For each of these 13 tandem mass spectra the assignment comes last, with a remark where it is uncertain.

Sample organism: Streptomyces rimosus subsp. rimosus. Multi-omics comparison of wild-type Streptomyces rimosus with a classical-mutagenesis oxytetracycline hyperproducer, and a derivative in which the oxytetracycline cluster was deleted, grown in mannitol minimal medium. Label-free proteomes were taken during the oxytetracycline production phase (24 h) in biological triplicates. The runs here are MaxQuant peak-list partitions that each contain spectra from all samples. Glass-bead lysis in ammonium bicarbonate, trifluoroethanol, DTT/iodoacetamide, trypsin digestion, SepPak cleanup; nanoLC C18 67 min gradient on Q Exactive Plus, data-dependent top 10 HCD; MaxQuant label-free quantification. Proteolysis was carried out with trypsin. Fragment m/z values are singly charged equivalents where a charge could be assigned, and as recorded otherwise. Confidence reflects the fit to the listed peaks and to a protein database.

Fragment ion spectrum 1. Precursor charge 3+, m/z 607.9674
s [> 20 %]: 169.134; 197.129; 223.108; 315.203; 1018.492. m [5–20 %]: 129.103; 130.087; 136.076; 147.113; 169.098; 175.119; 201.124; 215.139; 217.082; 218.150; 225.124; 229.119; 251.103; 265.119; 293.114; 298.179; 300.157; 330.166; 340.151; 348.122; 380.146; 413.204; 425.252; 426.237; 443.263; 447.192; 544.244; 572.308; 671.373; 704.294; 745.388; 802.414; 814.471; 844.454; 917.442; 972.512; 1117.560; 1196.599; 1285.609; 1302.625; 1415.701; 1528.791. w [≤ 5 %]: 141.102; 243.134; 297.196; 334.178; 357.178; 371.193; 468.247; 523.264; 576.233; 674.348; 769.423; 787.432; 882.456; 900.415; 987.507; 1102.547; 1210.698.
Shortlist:
1) YEIIQEYPGPDANRR selected as M+1 - less likely
2) VEAATGHDIDTLWTHR - less likely
Neutral mass: 1820.880 Da (M+1 peak)
Fragment annotation for the first candidate:
ion	m/z
y1 +R	175.12
y8	882.46
y9(2+) +Y	523.26
y11 +QE	1302.63
y12 +I	1415.70
y13 +I	1528.79
b2 +YE	293.11
b8-H2O	1018.49
a2	265.12
int IQE	371.19
int EYPG	447.19
Y immonium	136.08

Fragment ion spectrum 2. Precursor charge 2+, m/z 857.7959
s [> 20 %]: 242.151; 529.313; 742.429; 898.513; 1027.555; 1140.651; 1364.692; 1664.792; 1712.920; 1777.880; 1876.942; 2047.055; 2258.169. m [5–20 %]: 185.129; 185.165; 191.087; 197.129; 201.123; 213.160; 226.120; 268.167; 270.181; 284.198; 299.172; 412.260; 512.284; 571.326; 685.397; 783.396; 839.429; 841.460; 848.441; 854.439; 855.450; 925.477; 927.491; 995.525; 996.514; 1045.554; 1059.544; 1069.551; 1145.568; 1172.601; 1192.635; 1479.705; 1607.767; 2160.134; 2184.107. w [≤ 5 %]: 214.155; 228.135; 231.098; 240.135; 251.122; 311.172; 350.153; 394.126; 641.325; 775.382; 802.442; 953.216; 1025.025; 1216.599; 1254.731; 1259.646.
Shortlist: not identified
Neutral mass: 1713.577 Da

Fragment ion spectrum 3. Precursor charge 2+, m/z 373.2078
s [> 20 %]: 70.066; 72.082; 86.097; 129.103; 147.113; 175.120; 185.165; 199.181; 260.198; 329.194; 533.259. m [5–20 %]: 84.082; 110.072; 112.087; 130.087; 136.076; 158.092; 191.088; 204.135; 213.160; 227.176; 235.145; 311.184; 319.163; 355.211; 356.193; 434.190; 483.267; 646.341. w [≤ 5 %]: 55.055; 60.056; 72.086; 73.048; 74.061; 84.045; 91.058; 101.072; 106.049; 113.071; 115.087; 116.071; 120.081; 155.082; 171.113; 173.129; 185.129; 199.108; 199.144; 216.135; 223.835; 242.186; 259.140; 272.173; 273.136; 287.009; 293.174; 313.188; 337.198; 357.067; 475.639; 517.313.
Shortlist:
1) VLVDDGK - highly likely
PTMs: none | Elemental formula: C32H56N8O12 | Backbone bonds with an ion: 6 of 6 | Protein: Pyruvate kinase (pyk2, A0ABY3Z8J8) | Species: Streptomyces rimosus | Neutral mass: 744.401 Da | Residues the ladder does not order: none
Fragment annotation:
ion	m/z
y1 +K	147.11
y2 +G	204.14
y3 +D	319.16
y4 +D	434.19
y5 +V	533.26
y6 +L	646.34
b2 +VL	213.16
y1-H2O	129.10
y1-NH3	130.09
a2	185.17
V immonium	72.08
K-NH3 immonium	84.08
L/I immonium	86.10

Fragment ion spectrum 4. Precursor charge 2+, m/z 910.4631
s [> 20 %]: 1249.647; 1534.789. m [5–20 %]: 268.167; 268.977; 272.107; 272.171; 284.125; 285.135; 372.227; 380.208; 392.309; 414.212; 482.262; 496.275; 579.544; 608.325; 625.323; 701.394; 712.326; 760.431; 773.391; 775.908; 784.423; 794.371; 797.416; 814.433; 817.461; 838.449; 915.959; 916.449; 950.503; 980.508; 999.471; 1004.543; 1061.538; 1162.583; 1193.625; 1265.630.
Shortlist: unassigned
Neutral mass: 1818.912 Da

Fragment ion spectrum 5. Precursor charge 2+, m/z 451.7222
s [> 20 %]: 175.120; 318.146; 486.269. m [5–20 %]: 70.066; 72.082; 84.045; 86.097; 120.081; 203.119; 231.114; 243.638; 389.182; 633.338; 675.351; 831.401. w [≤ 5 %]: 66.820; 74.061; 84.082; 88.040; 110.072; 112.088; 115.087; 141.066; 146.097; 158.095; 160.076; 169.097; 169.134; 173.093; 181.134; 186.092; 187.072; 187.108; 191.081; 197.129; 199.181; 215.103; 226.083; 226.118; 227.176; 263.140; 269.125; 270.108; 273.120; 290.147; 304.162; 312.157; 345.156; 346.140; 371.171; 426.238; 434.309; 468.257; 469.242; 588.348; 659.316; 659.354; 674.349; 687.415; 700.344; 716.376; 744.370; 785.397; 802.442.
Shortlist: unknown
Neutral mass: 901.430 Da

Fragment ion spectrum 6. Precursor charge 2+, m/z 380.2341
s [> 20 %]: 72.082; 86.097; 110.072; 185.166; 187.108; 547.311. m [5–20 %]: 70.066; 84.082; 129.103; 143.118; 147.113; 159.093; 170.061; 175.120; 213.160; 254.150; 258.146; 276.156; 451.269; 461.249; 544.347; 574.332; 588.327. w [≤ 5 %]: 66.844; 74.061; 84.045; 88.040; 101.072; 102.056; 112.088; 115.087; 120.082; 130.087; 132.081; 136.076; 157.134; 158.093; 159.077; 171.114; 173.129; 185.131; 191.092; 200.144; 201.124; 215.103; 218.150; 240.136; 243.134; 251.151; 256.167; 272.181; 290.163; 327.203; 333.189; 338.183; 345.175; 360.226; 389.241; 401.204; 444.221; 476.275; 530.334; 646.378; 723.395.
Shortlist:
1) LVASIEK - highly likely
PTMs: none | Elemental formula: C34H62N8O11 | Backbone bonds with an ion: 6 of 6 | Protein: Major myo-inositol transporter IolT (iolT1, A0ABY3Z3J1) | Species: Streptomyces rimosus | Neutral mass: 758.454 Da | Residues the ladder does not order: none
Fragment annotation:
ion	m/z
y1 +K	147.11
y2 +E	276.16
y3 +I	389.24
y4 +S	476.28
y5 +A	547.31
y6 +V	646.38
b2 +LV	213.16
y1-H2O	129.10
y1-NH3	130.09
y2-H2O	258.15
a2	185.17
int VA-CO	143.12
int AS	159.08
int VA	171.11
int SI-CO	173.13
int SI	201.12
int IE	243.13
int ASIE	401.20
V immonium	72.08
E-H2O immonium	84.05
K-NH3 immonium	84.08
L/I immonium	86.10
E immonium	102.06

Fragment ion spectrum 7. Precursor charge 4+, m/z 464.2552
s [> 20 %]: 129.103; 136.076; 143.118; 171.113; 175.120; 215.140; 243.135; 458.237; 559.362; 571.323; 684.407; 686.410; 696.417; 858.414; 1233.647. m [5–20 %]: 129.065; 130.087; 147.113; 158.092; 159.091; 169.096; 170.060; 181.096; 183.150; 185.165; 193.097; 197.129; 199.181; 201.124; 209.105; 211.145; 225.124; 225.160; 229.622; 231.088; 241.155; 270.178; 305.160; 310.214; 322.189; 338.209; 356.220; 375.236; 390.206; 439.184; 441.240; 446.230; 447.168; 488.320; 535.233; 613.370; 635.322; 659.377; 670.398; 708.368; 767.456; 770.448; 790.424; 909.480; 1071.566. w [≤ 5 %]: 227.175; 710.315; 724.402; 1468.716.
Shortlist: no peptide assigned
Neutral mass: 1852.992 Da

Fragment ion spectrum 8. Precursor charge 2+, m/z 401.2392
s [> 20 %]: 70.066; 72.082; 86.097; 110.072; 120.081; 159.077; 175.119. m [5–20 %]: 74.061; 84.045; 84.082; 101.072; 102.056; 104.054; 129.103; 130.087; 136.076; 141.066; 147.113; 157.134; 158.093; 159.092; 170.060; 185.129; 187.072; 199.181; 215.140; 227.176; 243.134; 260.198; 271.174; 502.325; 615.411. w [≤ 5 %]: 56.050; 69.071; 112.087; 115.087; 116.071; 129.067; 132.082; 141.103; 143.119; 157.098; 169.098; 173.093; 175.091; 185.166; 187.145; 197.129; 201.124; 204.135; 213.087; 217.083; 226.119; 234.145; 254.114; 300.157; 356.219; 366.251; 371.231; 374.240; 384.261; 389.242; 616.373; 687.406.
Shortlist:
1) GEILELK - about even
2) GELLELK - about even
Neutral mass: 800.464 Da
Fragment annotation for the first candidate:
ion	m/z
y1 +K	147.11
y2 +L	260.20
y3 +E	389.24
y4 +L	502.33
y5 +I	615.41
b2 +GE	187.07
b3 +I	300.16
y1-H2O	129.10
y1-NH3	130.09
y3-H2O	371.23
a2	159.08
int EIL	356.22
E-H2O immonium	84.05
K-NH3 immonium	84.08
L/I immonium	86.10
E immonium	102.06

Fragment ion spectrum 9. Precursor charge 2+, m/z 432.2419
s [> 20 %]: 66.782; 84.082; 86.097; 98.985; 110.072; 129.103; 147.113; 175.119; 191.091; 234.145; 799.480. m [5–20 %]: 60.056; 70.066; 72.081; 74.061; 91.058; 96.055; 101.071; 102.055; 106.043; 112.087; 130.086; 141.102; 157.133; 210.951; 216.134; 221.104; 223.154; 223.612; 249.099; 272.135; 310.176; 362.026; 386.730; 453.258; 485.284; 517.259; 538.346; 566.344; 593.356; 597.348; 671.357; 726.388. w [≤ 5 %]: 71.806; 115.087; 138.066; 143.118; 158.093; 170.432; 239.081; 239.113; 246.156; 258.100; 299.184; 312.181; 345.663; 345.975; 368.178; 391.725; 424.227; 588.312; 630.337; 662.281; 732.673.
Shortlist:
1) RAAM[Oxidation]ALSK - more likely than not
Neutral mass: 862.469 Da
Fragment annotation:
ion	m/z
y1 +K	147.11
y2 +S	234.15
b3 +RAA	299.18
b4(2+) +M[Oxidation]	223.61
b5 +A	517.26
b6 +L	630.34
y1-H2O	129.10
y1-NH3	130.09
y2-H2O	216.13
b5-CH4SO	453.26
b6-CH4SO	566.34
K-NH3 immonium	84.08
L/I immonium	86.10
R-NH3 immonium	112.09

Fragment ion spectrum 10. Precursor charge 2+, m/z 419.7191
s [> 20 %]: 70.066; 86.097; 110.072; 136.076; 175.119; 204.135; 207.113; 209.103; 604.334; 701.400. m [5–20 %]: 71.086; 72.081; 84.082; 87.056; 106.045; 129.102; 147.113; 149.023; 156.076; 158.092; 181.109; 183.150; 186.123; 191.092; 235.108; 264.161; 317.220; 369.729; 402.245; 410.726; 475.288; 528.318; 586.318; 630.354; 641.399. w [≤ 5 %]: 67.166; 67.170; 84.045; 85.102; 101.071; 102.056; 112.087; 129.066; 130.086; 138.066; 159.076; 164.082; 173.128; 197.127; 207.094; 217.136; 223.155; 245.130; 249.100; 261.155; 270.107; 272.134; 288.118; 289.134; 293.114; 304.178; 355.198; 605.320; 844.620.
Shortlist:
1) AYEGTLGK - more likely than not
Neutral mass: 837.424 Da
Fragment annotation:
ion	m/z
y1 +K	147.11
y2 +G	204.14
y3 +L	317.22
y5 +GT	475.29
y6 +E	604.33
b2 +AY	235.11
y1-H2O	129.10
y1-NH3	130.09
y2-H2O	186.12
y6-H2O	586.32
a2	207.11
int GT	159.08
int EGT-H2O	270.11
int EGT	288.12
int YE	293.11
E-H2O immonium	84.05
K-NH3 immonium	84.08
L/I immonium	86.10
E immonium	102.06
Y immonium	136.08

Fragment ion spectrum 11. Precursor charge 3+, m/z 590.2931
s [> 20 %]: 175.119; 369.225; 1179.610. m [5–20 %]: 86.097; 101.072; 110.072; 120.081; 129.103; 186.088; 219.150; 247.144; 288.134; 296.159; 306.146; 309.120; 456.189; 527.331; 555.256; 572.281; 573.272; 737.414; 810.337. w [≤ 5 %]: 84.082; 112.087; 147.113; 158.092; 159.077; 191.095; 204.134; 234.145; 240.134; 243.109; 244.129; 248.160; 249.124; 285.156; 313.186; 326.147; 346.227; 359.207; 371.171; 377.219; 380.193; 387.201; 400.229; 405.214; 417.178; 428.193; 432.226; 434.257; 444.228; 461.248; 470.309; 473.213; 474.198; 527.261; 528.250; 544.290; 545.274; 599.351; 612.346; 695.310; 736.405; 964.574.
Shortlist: unassigned
Neutral mass: 1767.857 Da

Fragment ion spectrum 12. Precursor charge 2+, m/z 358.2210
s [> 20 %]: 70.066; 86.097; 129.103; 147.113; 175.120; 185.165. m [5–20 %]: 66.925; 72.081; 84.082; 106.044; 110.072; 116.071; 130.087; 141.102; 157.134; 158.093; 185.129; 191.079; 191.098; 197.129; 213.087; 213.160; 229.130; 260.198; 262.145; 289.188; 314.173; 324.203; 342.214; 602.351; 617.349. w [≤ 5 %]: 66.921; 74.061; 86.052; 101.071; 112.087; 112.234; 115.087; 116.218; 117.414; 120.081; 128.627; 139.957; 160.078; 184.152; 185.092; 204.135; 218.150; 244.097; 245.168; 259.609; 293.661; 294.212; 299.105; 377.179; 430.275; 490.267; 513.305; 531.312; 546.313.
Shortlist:
1) LAELAAK - more likely than not
2) IAEIAAK - less likely
Neutral mass: 714.427 Da
Fragment annotation for the first candidate:
ion	m/z
y1 +K	147.11
y2 +A	218.15
y3 +A	289.19
y5 +EL	531.31
y6 +A	602.35
b2 +LA	185.13
b3 +E	314.17
y1-H2O	129.10
y1-NH3	130.09
y5-H2O	513.31
a2	157.13
K-NH3 immonium	84.08
L/I immonium	86.10

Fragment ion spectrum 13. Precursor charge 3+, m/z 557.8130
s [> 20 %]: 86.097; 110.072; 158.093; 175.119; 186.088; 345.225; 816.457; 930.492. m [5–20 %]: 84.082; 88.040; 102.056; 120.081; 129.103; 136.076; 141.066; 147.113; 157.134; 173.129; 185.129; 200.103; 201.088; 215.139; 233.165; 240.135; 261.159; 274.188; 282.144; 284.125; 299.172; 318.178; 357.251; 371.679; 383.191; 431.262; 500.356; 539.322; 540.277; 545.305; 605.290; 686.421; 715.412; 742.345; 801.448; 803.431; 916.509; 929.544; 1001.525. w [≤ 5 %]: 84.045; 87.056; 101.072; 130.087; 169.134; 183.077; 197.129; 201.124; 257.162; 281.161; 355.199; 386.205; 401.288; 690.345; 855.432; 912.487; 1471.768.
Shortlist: no reliable match
Neutral mass: 1670.417 Da